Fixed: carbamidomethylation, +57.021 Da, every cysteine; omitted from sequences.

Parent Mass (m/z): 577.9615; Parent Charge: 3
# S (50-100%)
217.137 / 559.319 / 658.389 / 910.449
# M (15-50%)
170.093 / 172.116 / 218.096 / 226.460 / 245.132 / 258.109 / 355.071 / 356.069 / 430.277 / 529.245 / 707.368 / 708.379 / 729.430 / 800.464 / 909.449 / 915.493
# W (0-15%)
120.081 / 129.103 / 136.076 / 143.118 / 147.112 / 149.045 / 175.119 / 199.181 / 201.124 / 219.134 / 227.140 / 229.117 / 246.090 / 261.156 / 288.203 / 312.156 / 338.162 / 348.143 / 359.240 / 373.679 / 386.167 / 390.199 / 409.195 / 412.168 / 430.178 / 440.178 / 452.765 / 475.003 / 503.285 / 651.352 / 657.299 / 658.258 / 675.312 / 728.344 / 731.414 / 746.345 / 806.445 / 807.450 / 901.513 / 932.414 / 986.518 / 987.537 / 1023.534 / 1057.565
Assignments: y1 = 175.119 | y2 = 288.203 | y3 = 359.240 | y4 = 430.277 | y5 = 559.319 | y6 = 658.389 | y7 = 729.430 | y8 = 800.464 | y9 = 915.493 | y10 = 986.518 | y11 = 1057.565 | b2 = 246.090 | b6 = 675.312 | b7 = 746.345 | b9 = 932.414 | b4-H2O = 430.178 | b5-H2O = 529.245 | b6-H2O = 657.299 | b7-H2O = 728.344 | a2 = 218.096 | int TV = 201.124 | int VE = 229.117 | int AAD = 258.109 | int QAAD = 386.167
Peptide: NMTTVQAADAAVEAAIR
Posterior probability: 0.99
Mods: none; Theoretical neutral mass: 1730.8621 Da; Error: +0.3 ppm; Share of listed intensity explained: 44%; Bond coverage: 12 of 16; Precursor neutral mass: 1730.863 Da

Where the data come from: Sample details: organism: Mycobacterium smegmatis; material: cell lysate immunoprecipitate; treatment: anti-FLAG pull-down; time: 12 h growth. The protease used was trypsin. The instrument in this experiment was orbitrap; ions were fragmented by HCD.